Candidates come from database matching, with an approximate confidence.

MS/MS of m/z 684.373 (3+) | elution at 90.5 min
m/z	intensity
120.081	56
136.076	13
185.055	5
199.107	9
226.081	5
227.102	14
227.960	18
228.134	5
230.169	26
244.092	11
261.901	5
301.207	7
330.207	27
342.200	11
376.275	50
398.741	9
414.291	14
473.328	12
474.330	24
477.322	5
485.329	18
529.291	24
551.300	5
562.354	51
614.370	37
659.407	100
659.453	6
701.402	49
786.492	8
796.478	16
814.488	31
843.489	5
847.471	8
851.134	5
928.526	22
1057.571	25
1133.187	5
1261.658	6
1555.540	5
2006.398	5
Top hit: (tmt)-ALAESLNEFGMPWK(tmt)
ID confidence: 99%
Chemical formula: C89[13C]8H149N19[15N]2O25S
Theoretical neutral mass: 2050.0963 Da
Matched intensity: 76%
Cleavages seen: 13 of 13
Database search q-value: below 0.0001
Measured neutral mass: 2050.097 Da
Peaks accounted for:
120.081 imm F
226.081 internal NE-H2O
228.134 internal LN
230.169 whole tag
244.092 internal NE
301.207 b1
330.207 y3^2
376.275 y1
414.291 b2
485.329 b3
562.354 y2
614.370 b4
659.407 y3
701.402 b5
786.492 a6
796.478 b6-H2O
814.488 b6
847.471 y5
928.526 b7
1057.571 b8
1261.658 b10

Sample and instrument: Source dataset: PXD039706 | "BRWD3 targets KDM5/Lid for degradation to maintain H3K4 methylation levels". Organism of origin: Drosophila melanogaster. Conditions of this sample: material: embryos; time: 18-24 h after egg laying; extract: anti-HA immunoprecipitation; mixed conditions: BRWD3-HA IP and Oregon-R control IP, 3 replicates each. Protein digestion was performed with trypsin. Spectra were recorded on Orbitrap Fusion using HCD fragmentation.